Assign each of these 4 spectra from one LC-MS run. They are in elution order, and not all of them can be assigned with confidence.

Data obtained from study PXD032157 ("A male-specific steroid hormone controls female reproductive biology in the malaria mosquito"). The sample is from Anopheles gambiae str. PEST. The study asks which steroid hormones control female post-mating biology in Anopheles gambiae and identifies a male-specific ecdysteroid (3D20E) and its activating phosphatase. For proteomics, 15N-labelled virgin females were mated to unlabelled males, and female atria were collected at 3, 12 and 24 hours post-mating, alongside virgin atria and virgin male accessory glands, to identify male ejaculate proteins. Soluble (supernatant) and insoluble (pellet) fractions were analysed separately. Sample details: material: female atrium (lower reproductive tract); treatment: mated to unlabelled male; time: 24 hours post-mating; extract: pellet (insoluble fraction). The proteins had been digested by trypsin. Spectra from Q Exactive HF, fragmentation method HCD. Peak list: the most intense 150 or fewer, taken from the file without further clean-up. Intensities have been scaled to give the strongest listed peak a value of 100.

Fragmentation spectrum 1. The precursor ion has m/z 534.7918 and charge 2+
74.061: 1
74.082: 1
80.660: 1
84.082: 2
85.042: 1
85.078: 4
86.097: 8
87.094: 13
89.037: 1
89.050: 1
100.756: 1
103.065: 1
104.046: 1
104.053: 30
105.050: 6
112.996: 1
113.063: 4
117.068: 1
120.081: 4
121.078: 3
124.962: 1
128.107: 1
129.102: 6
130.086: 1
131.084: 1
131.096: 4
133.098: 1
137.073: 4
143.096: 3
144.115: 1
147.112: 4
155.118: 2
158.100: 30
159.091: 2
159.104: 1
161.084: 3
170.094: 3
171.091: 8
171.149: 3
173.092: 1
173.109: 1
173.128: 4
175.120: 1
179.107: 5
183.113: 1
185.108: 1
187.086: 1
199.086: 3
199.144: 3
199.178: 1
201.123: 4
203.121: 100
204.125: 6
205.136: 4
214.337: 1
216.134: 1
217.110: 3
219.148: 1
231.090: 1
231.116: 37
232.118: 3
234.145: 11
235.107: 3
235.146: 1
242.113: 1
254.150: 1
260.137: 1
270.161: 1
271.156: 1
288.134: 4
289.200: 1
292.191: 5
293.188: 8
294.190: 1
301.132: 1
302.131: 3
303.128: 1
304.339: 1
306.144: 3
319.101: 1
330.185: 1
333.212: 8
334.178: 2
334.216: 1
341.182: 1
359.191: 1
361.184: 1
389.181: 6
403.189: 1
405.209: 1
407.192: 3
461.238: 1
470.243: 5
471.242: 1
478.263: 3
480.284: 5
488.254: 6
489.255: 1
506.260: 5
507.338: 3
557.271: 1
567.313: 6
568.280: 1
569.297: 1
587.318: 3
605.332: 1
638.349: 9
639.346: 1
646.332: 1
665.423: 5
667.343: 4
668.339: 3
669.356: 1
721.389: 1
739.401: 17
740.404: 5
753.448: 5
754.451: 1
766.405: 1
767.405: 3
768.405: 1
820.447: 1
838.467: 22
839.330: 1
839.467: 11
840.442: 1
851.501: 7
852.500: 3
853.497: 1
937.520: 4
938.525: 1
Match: MVVTASFVSK
ID confidence: 99%
Alternatives: none
Formula: C48H81N11O14S
Mass error: +0.5 ppm
Taxon: Anopheles gambiae
Precursor neutral mass: 1067.569 Da
Peaks accounted for:
147.112: y1
234.145: y2
333.212: y3
480.284: y4
567.313: y5
638.349: y6
739.401: y7
838.467: y8
231.116: b2
330.185: b3
129.102: y1-H2O
130.086: y1-NH3
216.134: y2-H2O
721.389: y7-H2O
820.447: y8-H2O
203.121: a2
171.149: int VV-CO
173.092: int TA
173.128: int VT-CO
183.113: int VT-H2O
199.144: int VV
201.123: int VT
235.107: int SF
288.134: int ASF-H2O
306.144: int ASF
334.178: int SFV
359.191: int VTAS
407.192: int TASF
74.061: T immonium
84.082: K-NH3 immonium
104.053: M immonium
120.081: F immonium
204.125: a2 isotope
232.118: b2 isotope
235.146: y2 isotope
334.216: y3 isotope
740.404: y7 isotope
839.467: y8 isotope

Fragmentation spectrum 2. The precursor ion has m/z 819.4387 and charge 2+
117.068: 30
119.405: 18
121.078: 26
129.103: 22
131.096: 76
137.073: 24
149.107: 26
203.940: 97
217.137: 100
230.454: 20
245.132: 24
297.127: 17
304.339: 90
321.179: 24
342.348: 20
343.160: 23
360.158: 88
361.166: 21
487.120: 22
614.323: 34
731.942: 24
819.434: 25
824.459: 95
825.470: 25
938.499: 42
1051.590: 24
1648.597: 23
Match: MLDLNINPIHGVSSK
ID confidence: 99%
Alternatives: none
Formula: C71H120N20O22S
Mass error: +1.3 ppm
Precursor neutral mass: 1636.863 Da
Peaks accounted for:
321.179: y3
614.323: y6
824.459: y8
938.499: y9
1051.590: y10
245.132: b2
360.158: b3
129.103: y1-H2O
217.137: a2
819.434: precursor++
343.160: int DLN

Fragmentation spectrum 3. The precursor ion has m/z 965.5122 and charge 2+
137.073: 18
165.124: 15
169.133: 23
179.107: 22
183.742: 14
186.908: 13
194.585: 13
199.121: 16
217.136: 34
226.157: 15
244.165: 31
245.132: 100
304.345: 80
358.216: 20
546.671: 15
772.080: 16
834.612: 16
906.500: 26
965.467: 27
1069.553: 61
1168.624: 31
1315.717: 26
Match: LMLADAFVYGQTTFKPK
ID confidence: 90%
Alternatives: none
Formula: C91H140N20O24S
Mass error: +1.5 ppm
Precursor neutral mass: 1929.010 Da
Peaks accounted for:
244.165: y2
906.500: y8
1069.553: y9
1168.624: y10
1315.717: y11
245.132: b2
358.216: b3
217.136: a2

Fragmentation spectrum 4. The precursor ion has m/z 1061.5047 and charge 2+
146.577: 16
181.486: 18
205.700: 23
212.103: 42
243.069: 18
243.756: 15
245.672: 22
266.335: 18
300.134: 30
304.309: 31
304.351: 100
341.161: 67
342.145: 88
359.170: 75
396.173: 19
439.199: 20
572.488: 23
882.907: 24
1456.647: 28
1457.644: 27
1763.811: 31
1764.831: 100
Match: NPFPPLPISEC(cam)LC(cam)YDATK
ID confidence: 60%
Alternatives: none
Precursor neutral mass: 2120.995 Da
Peaks accounted for:
1456.647: y12
1763.811: y15
212.103: b2
359.170: b3
341.161: b3-H2O
342.145: b3-NH3
439.199: b4-NH3
1457.644: y12 isotope